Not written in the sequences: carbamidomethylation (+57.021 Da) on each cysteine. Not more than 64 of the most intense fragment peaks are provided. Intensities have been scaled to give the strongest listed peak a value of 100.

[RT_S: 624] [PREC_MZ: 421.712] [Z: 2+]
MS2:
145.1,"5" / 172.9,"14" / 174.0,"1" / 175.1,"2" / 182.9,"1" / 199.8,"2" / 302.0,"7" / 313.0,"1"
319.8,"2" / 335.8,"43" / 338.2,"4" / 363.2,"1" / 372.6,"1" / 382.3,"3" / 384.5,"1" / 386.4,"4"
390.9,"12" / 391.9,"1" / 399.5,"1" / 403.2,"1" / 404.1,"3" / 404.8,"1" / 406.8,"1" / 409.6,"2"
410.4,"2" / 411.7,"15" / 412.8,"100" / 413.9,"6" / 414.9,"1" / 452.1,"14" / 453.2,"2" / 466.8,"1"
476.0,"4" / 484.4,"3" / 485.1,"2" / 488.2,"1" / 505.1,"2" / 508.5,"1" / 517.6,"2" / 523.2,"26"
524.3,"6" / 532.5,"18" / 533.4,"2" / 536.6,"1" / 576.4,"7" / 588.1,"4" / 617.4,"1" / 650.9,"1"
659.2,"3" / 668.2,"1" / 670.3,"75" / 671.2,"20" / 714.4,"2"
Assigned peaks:
y1: 175.1
y2: 338.2
y3: 452.1
y4: 523.2
y5: 670.3
y5++: 335.8
b2: 172.9
b3-H2O: 302.0
a2: 145.1
precursor-H2O++: 412.8
y3 isotope: 453.2
y4 isotope: 524.3
y5 isotope: 671.2
Leading candidate: ATFANYR
Match confidence: high
Mods: none
Elemental formula: C38H55N11O11
Monoisotopic mass: 841.4083 Da
Matched intensity: 73%
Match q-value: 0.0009
Stretches of unproven order: A1-T2

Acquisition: Protease: trypsin. What were the spectra measured on? LTQ Orbitrap. Low-resolution MS/MS; allow 0.5 m/z on fragment masses.